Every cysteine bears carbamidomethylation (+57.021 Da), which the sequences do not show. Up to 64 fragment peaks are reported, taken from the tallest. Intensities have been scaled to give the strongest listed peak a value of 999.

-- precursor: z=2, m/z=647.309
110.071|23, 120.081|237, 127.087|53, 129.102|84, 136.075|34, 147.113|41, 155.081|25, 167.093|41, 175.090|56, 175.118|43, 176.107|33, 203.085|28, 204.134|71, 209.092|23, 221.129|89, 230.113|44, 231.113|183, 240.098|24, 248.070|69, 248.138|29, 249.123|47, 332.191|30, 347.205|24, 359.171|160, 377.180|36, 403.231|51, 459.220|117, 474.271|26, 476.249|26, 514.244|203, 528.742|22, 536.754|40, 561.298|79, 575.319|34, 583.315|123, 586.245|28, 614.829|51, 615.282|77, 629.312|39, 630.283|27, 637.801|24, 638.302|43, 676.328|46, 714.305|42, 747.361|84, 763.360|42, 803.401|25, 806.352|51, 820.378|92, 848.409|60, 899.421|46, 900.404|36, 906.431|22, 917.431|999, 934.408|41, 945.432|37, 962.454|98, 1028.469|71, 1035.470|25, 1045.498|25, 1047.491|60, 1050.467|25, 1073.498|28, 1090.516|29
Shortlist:
#1 FTQPGSDSAAQGK, probability 99%
Formula: C54H84N16O21
Theoretical neutral mass: 1292.5997 Da
Cleavages seen: 11 of 12
Measured neutral mass: 1292.603 Da
Stretches of unproven order: F1-T2
Ions assigned: immonium F at 120.081, internal PG-28 at 127.087, y1-18 at 129.102, y1 at 147.113, internal PG at 155.081, y2 at 204.134, a2 at 221.129, internal TQ at 230.113, b2-18 at 231.113, b2 at 249.123, y3 at 332.191, b3-18 at 359.171, b3 at 377.180, y4 at 403.231, y10^2+ at 459.220, y5 at 474.271, y11-18^2+ at 514.244, y6 at 561.298, precursor-18^2+ at 638.302, y7 at 676.328, y8 at 763.360, y9 at 820.378, y10-18 at 899.421, y10-17 at 900.404, y10 at 917.431, y11-17 at 1028.469, y11 at 1045.498
Probable co-eluting peptide: AMQNTGDVETAR (2+), giving y1 at 175.118, b2 at 203.085, y3 at 347.205, y4 at 476.249, y5 at 575.319, y7 at 747.361, y8 at 848.409, y9 at 962.454, y10 at 1090.516

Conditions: Source organism: Scophthalmus maximus. Sample details: material: liver lipid droplets; time: 48 hours post-injection; treatment: PBS injection (control). For digestion, trypsin was used. Fragmentation: HCD; instrument: Q Exactive HF.